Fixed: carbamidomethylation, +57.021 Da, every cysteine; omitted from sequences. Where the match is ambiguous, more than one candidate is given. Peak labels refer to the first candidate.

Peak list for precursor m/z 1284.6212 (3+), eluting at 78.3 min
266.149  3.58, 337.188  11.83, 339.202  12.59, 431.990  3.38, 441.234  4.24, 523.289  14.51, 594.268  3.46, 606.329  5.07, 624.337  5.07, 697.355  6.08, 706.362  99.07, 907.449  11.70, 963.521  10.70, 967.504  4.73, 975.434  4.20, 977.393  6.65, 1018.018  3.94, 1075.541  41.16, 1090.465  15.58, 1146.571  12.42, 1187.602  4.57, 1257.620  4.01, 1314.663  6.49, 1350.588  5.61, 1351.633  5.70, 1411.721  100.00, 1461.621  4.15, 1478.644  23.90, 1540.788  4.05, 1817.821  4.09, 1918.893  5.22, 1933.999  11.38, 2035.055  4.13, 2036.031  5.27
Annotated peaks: 907.449 -> y9; 1075.541 -> y11; 1146.571 -> y12; 1314.663 -> y14; 1411.721 -> y15; 706.362 -> y15(2+); 1933.999 -> y20; 967.504 -> y20(2+); 2035.055 -> y21; 1018.018 -> y21(2+); 1187.602 -> y24(2+); 697.355 -> b7; 975.434 -> b9; 1090.465 -> b10; 1350.588 -> b12; 1478.644 -> b13; 1817.821 -> b16; 1918.893 -> b17; 337.188 -> b4-H2O; 1461.621 -> b13-NH3; 266.149 -> internal-PPA; 339.202 -> internal-PLQ; 441.234 -> internal-PEIT; 523.289 -> internal-PSPLQ
Proposed peptides:
1. LPGSDNLYDDPYQPEITPSPLQPPAAPAPTSTTSSAR 0.90
Mods: none | Molecular formula: C169H259N43O60 | Matched intensity: 89% | Bonds covered: 12 of 36 | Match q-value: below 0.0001 | Source protein: Serine/threonine-protein kinase TAO2 (TAOK2, Q9UL54) | Residues: 419-455 | Protein's organism: Homo sapiens | Stretches of unproven order: L1-L7, Y8-D9, P11-Y12, P14-I16, P18-Q22, P24-A25, P27-A28, P29-R37

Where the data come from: Organisms in this study: Homo sapiens and Mus musculus. The sample: strain: hiPSC-derived induced neurons; material: induced neurons; time: 3 weeks; extract: postsynaptic density fraction. The digestion used trypsin. Note that the data were acquired on Q Exactive with HCD fragmentation.